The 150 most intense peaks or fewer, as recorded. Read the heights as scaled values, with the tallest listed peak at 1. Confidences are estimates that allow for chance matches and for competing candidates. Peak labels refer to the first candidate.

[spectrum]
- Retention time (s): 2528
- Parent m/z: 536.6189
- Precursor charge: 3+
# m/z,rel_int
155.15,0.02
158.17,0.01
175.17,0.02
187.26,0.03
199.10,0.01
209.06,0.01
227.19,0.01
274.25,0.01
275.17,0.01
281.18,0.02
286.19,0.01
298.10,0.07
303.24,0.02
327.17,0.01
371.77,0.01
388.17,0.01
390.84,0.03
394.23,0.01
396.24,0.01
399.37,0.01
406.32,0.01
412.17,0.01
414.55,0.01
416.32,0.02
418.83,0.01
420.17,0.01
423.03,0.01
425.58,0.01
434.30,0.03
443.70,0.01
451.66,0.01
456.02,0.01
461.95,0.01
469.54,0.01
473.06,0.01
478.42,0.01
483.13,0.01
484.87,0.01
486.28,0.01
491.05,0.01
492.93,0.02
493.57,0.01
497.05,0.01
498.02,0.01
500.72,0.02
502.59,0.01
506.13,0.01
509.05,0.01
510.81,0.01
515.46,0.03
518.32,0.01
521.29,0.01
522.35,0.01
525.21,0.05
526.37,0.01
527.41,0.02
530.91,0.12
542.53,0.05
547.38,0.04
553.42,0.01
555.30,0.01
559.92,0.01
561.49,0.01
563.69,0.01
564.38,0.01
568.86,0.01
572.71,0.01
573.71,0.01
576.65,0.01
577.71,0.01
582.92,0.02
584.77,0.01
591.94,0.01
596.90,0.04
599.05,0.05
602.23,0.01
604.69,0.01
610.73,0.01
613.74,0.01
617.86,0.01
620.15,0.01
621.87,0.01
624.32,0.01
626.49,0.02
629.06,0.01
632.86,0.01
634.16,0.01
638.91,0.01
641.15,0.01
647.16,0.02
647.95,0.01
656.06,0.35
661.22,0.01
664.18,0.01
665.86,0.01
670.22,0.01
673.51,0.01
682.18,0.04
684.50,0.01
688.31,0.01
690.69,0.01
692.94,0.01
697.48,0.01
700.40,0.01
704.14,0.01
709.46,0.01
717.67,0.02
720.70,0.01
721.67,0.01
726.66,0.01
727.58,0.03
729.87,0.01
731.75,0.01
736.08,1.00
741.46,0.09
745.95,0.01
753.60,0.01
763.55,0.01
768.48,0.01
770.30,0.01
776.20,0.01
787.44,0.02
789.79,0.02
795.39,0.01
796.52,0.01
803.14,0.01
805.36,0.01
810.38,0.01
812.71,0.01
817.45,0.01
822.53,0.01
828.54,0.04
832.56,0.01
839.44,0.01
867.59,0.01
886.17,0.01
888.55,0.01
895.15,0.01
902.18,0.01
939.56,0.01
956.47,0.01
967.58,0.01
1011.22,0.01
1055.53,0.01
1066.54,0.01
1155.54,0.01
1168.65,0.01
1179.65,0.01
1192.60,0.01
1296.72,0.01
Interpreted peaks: y1 +R (175.17) | y5 (515.46) | y7 +PE (741.46) | y8 +S (828.54) | y9²⁺ +R (492.93) | y10²⁺ +V (542.53) | y11²⁺ +L (599.05) | y12²⁺ +N (656.06) | y13²⁺ +C[Carbamidomethyl] (736.08) | b2 +HC[Carbamidomethyl] (298.10) | b4 +NL (525.21) | b6²⁺ +VR (390.84) | b7²⁺ +S (434.30) | b9²⁺ +PE (547.38) | b10²⁺ +V (596.90) | b12²⁺ +LG (682.18) | y12-H2O²⁺ (647.16) | prec-H2O³⁺ (530.91) | b4 isotope (526.37)
Candidate peptides:
* HC[Carbamidomethyl]NLVRSPEVLGAR (very high, 99%)
Mods: carbamidomethylation on C2; Molecular formula: C67H114N24O20S; Calculated mass: 1606.8362 Da; Precursor error: -0.8 ppm; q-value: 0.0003; From protein: Glutamate receptor (LOC110088229, A0A6J0V3G7); Position in protein: 349-362; Observed mass: 1606.835 Da; Order not fixed by the main ion series: P8-E9, L11-G12

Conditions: Sample species: Pogona vitticeps. Digested with trypsin. Instrument of acquisition: Orbitrap Fusion Lumos. Fragments were measured at unit resolution, so match them within 0.5 m/z.